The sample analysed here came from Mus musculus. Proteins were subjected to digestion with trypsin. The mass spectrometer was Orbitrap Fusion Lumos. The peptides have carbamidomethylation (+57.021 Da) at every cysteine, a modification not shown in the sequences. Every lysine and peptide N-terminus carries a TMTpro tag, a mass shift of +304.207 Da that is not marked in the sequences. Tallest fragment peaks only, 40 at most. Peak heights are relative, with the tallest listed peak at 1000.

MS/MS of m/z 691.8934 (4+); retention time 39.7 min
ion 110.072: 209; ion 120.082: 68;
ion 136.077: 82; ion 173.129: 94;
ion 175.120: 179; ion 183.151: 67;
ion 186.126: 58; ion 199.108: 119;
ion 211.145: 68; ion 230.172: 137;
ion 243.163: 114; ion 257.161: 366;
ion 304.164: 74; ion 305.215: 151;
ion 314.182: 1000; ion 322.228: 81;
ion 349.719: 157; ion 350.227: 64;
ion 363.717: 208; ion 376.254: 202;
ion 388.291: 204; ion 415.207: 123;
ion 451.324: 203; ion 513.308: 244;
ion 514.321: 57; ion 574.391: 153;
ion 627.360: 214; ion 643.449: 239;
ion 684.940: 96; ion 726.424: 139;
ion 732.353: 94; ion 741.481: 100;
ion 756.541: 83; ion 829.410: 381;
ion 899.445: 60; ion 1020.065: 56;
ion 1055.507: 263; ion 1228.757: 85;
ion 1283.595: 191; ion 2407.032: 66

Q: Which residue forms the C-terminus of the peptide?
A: The residue is arginine (R).

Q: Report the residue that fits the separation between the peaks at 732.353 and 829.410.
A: Observed 97.057, residue mass 97.053, matched to proline (P).

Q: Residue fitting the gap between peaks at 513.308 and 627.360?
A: A gap of 114.052 fits asparagine (N), residue mass 114.043.

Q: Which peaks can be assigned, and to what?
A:
314.18	b3^2
829.41	y7
257.16	b2^2
1055.51	y9
513.31	b2
643.45	int PLK
627.36	b3
110.07	imm H
363.72	b4^2
376.25	b1
1283.60	y11
175.12	y1
305.22	tag ion
726.42	b4
415.21	y7^2
741.48	b8^2
684.94	b7^2
732.35	y6
304.16	y2
211.15	int PL
183.15	int PL-CO
1020.07	y15^2

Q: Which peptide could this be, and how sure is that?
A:
- AHNVPLKLPMPEPGELEER, 99%